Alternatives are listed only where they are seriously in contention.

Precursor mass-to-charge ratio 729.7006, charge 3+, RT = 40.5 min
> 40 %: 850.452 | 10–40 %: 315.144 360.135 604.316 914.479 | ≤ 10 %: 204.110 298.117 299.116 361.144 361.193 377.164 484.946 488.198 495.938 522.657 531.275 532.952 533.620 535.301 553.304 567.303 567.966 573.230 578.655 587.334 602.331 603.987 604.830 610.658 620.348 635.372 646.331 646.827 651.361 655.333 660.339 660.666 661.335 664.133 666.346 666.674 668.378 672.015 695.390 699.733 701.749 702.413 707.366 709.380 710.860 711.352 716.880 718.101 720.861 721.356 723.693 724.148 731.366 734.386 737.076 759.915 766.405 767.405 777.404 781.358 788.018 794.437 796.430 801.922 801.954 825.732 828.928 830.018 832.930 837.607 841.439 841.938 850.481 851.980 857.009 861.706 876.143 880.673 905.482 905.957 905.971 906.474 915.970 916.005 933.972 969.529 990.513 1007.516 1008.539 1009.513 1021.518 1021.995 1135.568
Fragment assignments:
* 620.348 = y5
* 767.405 = y6
* 651.361 = y10++
* 766.405 = y12++
* 801.922 = y13++
* 850.452 = y14++
* 567.303 = y14+++
* 914.479 = y15++
* 1007.516 = y16++
* 672.015 = y16+++
* 360.135 = b2
* 488.198 = b3
* 602.331 = y5-H2O
* 707.366 = y11-NH3++
* 841.439 = y14-H2O++
* 841.938 = y14-NH3++
* 905.482 = y15-H2O++
* 905.971 = y15-NH3++
* 723.693 = parent-H2O+++
* 315.144 = internal-WQ
* 906.474 = y15-NH3++ 13C
Candidate peptides:
1. [+42.0106]-MWQPATERLQHFQTMLK (99%)
PTMs: acetylation on the N-terminus | Molecular formula: C98H151N27O26S2 | Theoretical neutral mass: 2186.0765 Da | Mass error: +1.6 ppm | Matched intensity: 60% | Bond coverage: 8 of 16 | Organism: Mus musculus | Residues whose order the peaks leave open: T6-E7, R8-H11, Q13-K17

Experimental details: Species of origin: Mus musculus. Experimental condition: material: cerebellum; extract: endogenous peptide extract. Take into account that no protease digestion was applied to these peptides. Data were collected on timsTOF HT.